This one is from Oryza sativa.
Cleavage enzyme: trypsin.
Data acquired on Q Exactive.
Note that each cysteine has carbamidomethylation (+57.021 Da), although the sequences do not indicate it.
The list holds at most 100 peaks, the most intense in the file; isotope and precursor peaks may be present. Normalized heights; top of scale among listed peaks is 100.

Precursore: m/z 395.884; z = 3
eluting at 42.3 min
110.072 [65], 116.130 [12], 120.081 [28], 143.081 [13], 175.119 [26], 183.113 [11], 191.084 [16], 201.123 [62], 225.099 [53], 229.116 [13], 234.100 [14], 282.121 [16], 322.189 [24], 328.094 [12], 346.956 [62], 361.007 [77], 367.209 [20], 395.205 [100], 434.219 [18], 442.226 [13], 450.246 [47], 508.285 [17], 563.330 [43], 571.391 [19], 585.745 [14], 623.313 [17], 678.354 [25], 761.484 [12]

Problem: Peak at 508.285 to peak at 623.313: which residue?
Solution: The residue matching the gap of 115.028 is aspartate (D), residue mass 115.027.

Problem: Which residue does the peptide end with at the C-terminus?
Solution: R (arginine).

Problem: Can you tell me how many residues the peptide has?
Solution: The peptide is 10 residues long.

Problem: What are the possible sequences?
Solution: HSGIIDIQFR (very high)

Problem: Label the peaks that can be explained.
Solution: 110.072 Imm-H; 201.123 internal ID-CO; 225.099 b2; 450.246 y3; 563.330 y4; 120.081 Imm-F; 175.119 y1; 678.354 y5; 322.189 y2; 508.285 b5; 623.313 b6; 282.121 b3; 229.116 internal ID

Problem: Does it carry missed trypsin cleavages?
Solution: Missed cleavages: none.